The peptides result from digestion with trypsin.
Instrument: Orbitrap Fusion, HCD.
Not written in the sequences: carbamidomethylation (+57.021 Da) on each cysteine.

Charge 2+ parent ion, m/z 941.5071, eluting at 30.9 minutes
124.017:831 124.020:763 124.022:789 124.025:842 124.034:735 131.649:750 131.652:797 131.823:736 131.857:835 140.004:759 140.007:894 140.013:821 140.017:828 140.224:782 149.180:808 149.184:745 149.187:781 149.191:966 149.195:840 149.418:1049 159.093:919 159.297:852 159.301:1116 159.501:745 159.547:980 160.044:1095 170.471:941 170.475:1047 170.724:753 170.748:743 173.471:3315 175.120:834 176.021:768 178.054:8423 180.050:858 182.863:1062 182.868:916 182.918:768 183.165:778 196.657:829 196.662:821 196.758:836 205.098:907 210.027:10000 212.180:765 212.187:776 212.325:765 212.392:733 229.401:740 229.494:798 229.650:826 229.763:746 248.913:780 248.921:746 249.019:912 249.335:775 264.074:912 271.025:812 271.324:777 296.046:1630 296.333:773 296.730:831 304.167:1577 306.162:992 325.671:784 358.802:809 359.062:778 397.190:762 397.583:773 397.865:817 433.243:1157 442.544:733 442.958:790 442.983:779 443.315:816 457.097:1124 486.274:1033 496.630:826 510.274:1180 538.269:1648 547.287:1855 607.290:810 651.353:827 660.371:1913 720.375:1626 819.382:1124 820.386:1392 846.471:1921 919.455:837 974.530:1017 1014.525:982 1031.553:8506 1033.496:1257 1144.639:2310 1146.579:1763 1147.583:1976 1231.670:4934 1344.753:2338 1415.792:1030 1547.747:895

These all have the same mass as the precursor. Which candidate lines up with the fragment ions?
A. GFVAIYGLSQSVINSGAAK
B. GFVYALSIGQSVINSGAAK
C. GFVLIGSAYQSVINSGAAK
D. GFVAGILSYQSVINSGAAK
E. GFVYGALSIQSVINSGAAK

Answer: B

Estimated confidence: 0.99
Peak identities: 433.243 (y5), 547.287 (y6), 660.371 (y7), 846.471 (y9), 974.530 (y10), 1031.553 (y11), 1144.639 (y12), 1231.670 (y13), 1344.753 (y14), 1415.792 (y15), 205.098 (b2), 304.167 (b3), 538.269 (b5), 651.353 (b6), 1014.525 (y11-NH3), 720.375 (b7-H2O), 510.274 (a5)